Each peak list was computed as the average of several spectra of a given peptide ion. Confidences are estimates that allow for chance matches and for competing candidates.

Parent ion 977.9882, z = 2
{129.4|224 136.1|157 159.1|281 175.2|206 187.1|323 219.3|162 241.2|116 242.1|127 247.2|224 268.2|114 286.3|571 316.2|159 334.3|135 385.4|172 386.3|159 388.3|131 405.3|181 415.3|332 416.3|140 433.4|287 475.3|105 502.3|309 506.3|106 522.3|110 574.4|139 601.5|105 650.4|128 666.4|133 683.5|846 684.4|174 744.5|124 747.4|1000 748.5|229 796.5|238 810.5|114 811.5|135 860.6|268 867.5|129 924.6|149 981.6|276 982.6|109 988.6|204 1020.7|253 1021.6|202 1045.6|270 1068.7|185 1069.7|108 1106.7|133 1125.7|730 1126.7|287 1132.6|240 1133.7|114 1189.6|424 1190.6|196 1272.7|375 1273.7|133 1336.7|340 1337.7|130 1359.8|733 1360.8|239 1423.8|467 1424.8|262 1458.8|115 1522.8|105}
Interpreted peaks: 175.2: y1, 650.4: y5, 747.4: y6, 860.6: y7, 988.6: y9, 1045.6: y10, 1132.6: y11, 1189.6: y12, 1336.7: y13, 1423.8: y14, 1522.8: y15, 187.1: b2, 286.3: b3, 433.4: b4, 268.2: b3-H2O, 415.3: b4-H2O, 601.5: b6-H2O, 159.1: a2, 405.3: a4, 1133.7: y11 13C, 1190.6: y12 13C, 1337.7: y13 13C, 1424.8: y14 13C
Candidates: {"SVVFVSFGSGGALPAEQM[Oxidation]R": "99%"}
Calculated mass: 1953.9618 Da | Intensity explained: 43% | Bond coverage: 13 of 18 | Residues whose order the peaks leave open: S1-V2, G11-A12, A15-M18

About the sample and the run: Derived from Zea mays. Fragmentation was done with HCD. Fragment tolerance: 0.5 m/z.